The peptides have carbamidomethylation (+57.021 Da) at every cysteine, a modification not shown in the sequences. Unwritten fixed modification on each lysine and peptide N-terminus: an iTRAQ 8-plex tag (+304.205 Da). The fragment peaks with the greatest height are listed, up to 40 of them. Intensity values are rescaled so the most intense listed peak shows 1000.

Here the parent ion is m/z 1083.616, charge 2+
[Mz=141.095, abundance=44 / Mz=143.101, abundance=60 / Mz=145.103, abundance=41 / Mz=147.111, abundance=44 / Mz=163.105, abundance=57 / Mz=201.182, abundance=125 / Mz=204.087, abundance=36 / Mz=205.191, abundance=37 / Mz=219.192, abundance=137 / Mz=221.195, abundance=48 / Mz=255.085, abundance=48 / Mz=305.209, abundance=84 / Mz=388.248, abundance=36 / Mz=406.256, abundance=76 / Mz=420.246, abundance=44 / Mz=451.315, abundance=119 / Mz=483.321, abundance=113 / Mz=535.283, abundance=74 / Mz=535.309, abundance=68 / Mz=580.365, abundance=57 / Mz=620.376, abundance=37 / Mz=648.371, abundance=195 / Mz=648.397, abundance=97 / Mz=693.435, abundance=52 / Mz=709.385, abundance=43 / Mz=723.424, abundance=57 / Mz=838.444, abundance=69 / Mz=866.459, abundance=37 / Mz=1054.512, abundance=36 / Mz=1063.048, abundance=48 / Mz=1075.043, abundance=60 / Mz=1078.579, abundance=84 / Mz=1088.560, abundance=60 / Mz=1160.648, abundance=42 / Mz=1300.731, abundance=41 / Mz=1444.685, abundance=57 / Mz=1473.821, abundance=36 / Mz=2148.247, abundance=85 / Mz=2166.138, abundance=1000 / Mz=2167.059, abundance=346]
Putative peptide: TELPSTGLGTLVLEK, probability 90%
Chemical formula: C83[13C]14H168N22[15N]2O30
Calculated mass: 2165.2769 Da
Explained intensity: 14%
Cleavages seen: 7 of 14
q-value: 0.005
Protein: Sphingosine-1-phosphate lyase (Ahy_A04g017242, A0A445DAH1)
Position in protein: 105-119
Taxon: Arachis hypogaea
Stretches of unproven order: P4-G9, T10-V12
Ion assignments:
451.315 y1 +K
580.365 y2 +E
693.435 y3 +L
406.256 b1 +T
535.309 b2 +E
648.397 b3 +L
1160.648 b9
1473.821 b12 +TLV

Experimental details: Material from Arachis hypogaea was analysed. Recorded for this sample: run type: fraction series; material: shell; extract: high-pH reversed-phase peptide fraction; itraq channels: mixed treatment conditions. The protease used was trypsin. The instrument was TripleTOF 5600.